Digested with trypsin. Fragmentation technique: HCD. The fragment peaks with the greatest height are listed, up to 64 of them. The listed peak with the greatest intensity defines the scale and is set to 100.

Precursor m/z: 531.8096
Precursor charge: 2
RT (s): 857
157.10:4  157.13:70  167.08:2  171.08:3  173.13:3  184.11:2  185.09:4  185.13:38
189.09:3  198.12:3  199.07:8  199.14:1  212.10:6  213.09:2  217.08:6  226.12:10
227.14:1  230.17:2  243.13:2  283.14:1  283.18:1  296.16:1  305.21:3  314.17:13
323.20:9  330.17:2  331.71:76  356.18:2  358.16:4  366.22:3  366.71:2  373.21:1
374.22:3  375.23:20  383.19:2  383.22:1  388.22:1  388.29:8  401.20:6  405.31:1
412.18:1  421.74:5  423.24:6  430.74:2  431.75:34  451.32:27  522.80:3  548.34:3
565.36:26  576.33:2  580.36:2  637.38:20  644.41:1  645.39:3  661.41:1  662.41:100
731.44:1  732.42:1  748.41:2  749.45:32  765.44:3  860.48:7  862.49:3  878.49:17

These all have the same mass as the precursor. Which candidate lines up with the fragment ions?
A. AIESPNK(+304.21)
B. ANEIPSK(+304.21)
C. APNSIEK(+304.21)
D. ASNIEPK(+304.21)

A; AIESPNK(+304.21).

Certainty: confident
What each peak is:
451.32: y1
565.36: y2
662.41: y3
749.45: y4
375.23: y4 2+
878.49: y5
185.13: b2
314.17: b3
401.20: b4
548.34: y2-NH3
644.41: y3-H2O
645.39: y3-NH3
731.44: y4-H2O
732.42: y4-NH3
366.22: y4-H2O 2+
366.71: y4-NH3 2+
860.48: y5-H2O
430.74: y5-H2O 2+
296.16: b3-H2O
383.19: b4-H2O
157.13: a2
373.21: a4
522.80: precursor-H2O 2+
157.10: internal SP-CO
167.08: internal SP-H2O
184.11: internal PN-CO
185.09: internal SP
189.09: internal ES-CO
199.07: internal ES-H2O
212.10: internal PN
217.08: internal ES
243.13: internal IE
330.17: internal IES
305.21: intact tag